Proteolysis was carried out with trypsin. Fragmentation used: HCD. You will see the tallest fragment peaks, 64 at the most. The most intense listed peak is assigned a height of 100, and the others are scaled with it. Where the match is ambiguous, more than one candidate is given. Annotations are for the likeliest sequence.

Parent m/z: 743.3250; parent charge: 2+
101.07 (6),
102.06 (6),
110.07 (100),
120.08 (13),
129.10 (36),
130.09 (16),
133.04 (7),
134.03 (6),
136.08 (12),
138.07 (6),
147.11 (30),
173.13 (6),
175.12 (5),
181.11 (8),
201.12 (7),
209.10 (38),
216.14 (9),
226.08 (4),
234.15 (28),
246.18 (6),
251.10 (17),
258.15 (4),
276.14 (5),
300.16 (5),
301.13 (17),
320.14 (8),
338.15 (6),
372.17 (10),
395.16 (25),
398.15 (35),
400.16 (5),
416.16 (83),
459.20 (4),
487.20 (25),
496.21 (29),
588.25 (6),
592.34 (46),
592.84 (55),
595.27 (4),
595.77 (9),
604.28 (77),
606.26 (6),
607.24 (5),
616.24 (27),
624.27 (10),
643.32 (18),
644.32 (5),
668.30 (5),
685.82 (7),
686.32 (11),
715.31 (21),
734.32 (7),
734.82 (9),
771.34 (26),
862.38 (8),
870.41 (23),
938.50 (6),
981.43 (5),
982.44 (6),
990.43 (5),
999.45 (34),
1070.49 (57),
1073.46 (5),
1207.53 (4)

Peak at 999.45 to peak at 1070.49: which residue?
Spacing 71.04 -> alanine (A), residue mass 71.04.

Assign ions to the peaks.
102.06: E immonium, 110.07: H immonium, 120.08: F immonium, 129.10: y1-H2O, 130.09: y1-NH3, 133.04: C(cam) immonium, 136.08: Y immonium, 147.11: y1, 181.11: HA-CO internal, 209.10: HA internal, 216.14: y2-H2O, 234.15: y2, 251.10: a2, 300.16: AEV internal, 301.13: YH internal, 320.14: HAE-H2O internal, 338.15: HAE internal, 372.17: YHA internal, 398.15: b3-H2O, 416.16: b3, 459.20: a4, 487.20: b4, 496.21: b8++, 588.25: a5, 595.27: y10-H2O++, 604.28: y10++, 606.26: y5-H2O, 607.24: y5-NH3, 616.24: b5, 624.27: y5, 715.31: b6, 734.32: precursor-H2O++, 734.82: precursor-NH3++, 771.34: y6, 862.38: b7, 870.41: y7, 981.43: y8-H2O, 999.45: y8, 1070.49: y9

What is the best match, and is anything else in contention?
DYHAEVFQ(+0.98)TC(+57.02)SK
Conf.: confident, 99%